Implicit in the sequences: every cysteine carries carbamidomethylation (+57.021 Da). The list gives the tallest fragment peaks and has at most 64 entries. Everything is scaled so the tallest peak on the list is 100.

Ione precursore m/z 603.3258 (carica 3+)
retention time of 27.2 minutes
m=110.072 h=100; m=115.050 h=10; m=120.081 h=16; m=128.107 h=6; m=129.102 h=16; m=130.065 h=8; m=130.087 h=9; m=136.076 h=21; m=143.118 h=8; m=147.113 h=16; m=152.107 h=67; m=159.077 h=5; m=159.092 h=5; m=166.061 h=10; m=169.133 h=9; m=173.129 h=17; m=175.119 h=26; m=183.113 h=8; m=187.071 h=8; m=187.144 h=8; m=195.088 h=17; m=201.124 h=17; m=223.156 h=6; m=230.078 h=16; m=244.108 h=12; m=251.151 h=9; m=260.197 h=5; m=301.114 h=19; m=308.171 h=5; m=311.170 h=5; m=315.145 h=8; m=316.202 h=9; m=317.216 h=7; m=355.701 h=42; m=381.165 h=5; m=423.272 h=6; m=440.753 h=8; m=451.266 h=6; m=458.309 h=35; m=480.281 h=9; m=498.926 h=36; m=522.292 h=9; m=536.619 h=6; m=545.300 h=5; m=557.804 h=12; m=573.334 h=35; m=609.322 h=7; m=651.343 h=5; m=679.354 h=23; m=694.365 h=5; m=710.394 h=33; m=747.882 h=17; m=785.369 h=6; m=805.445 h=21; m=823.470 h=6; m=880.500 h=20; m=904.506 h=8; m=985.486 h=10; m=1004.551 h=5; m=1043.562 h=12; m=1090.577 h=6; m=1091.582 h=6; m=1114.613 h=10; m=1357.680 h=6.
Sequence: VTIHGWAYGIHDGLLR - very strong, 99%
Chemical formula: C84H126N24O21 | Calculated monoisotopic mass: 1806.9529 Da | Explained intensity: 61% | Organism: Escherichia coli | Order taken from the database: V1-T2, G5-W6, G13-L15
Fragment ions: 110.072: H immonium | 355.701: y6^2+ | 498.926: y13^3+ | 573.334: y5 | 458.309: y4 | 710.394: y6 | 175.119: y1 | 679.354: y12^2+ | 136.076: Y immonium | 880.500: y8 | 201.124: b2 | 195.088: internal HG | 173.129: a2 | 747.882: y13^2+ | 1043.562: y9 | 557.804: y10^2+ | 244.108: internal GW | 985.486: b9 | 251.151: internal IH | 183.113: b2-H2O | 440.753: y8^2+ | 315.145: internal GWA | 451.266: b4 | 536.619: y14^3+ | 223.156: internal IH-CO | 823.470: y7 | 423.272: a4 | 159.092: W immonium | 381.165: internal HGW | 308.171: internal IHG | 694.365: b6

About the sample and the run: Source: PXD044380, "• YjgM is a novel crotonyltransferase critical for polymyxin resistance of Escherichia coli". Organism(s): Escherichia coli. Experimental condition: material: whole-cell protein; genotype: wild type; extract: crotonyl-lysine peptide enrichment. The protease used was trypsin. Instrument: Q Exactive; fragmentation: HCD.